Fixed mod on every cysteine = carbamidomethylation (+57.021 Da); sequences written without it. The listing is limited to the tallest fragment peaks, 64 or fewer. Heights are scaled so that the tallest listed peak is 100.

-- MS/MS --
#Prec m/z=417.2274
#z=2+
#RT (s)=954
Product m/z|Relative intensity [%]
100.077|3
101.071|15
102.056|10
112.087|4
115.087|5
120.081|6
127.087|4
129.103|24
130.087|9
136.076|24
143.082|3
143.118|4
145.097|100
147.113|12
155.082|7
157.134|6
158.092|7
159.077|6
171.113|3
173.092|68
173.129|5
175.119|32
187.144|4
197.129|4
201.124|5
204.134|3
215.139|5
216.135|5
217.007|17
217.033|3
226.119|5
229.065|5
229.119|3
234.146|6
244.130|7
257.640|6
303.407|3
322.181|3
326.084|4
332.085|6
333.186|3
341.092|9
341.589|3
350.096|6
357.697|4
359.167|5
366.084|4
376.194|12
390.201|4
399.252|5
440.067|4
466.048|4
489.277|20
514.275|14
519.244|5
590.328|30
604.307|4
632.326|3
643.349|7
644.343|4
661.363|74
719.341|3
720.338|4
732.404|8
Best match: TAATLNSR
Assignment confidence: 0.99
Other candidates: none found
Formula: C33H60N12O13 | Precursor mass error: -0.0 ppm | Share of listed intensity explained: 61% | Cleavages seen: 6 of 7 | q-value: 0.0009 | Taxon: Mus musculus
Fragment matches: 112.087 immonium R-NH3 | 115.087 internal AA-CO | 143.082 internal AA | 145.097 a2 | 155.082 b2-H2O | 158.092 y1-NH3 | 173.092 b2 | 175.119 y1 | 187.144 internal TL-CO | 197.129 internal TL-H2O | 215.139 internal TL | 216.135 a3 | 226.119 b3-H2O | 244.130 b3 | 322.181 y6-H2O++ | 357.697 y7-H2O++ | 359.167 y3-NH3 | 376.194 y3 | 489.277 y4 | 590.328 y5 | 643.349 y6-H2O | 644.343 y6-NH3 | 661.363 y6 | 732.404 y7

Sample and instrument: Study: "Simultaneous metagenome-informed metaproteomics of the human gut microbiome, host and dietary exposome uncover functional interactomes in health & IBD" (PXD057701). The study's record names Homo sapiens and Mus musculus. The sample was digested using trypsin. The fragments were produced by HCD.